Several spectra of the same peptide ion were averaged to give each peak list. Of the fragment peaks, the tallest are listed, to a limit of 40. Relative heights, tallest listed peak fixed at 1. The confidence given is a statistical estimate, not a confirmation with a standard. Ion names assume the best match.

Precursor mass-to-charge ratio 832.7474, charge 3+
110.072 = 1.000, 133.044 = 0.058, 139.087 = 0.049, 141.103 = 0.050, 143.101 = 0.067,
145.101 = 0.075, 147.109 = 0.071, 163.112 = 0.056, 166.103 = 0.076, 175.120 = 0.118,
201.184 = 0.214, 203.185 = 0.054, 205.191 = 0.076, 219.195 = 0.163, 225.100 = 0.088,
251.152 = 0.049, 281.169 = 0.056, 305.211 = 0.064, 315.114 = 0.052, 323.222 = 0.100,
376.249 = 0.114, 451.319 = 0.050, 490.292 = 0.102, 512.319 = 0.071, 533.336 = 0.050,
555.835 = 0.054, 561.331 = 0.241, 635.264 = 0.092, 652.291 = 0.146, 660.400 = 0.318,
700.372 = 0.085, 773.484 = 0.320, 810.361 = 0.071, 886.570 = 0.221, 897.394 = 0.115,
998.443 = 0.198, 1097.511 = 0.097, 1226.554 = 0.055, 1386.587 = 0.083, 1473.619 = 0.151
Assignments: 175.12 -> y1, 652.29 -> y5, 810.36 -> y7, 897.39 -> y8, 998.44 -> y9, 1097.51 -> y10, 1226.55 -> y11, 1386.59 -> y12, 1473.62 -> y13, 376.25 -> b1, 490.29 -> b2, 561.33 -> b3, 660.40 -> b4, 773.48 -> b5, 886.57 -> b6, 512.32 -> b7²⁺, 555.84 -> b8²⁺, 700.37 -> b10²⁺, 635.26 -> y5-NH3, 533.34 -> a3, 225.10 -> HS internal, 251.15 -> LH internal, 315.11 -> PGC[Carbamidomethyl] internal, 110.07 -> imm(H), 133.04 -> imm(C(cam)), 305.21 -> tag ion
Peptide call: [iTRAQ8plex]-ANAVLLHSC[Carbamidomethyl]EVTSGTPGC[Carbamidomethyl]YR (prob. 99%)
Monoisotopic mass: 2495.2204 Da; Bonds covered: 15 of 19; Protein match: Outer membrane lipoprotein RcsF (rcsF, P69411); Protein positions: 101-120; Protein's organism: Escherichia coli; Stretches of unproven order: G14-T15, P16-Y19

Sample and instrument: Derived from Escherichia coli. Fragmentation | HCD.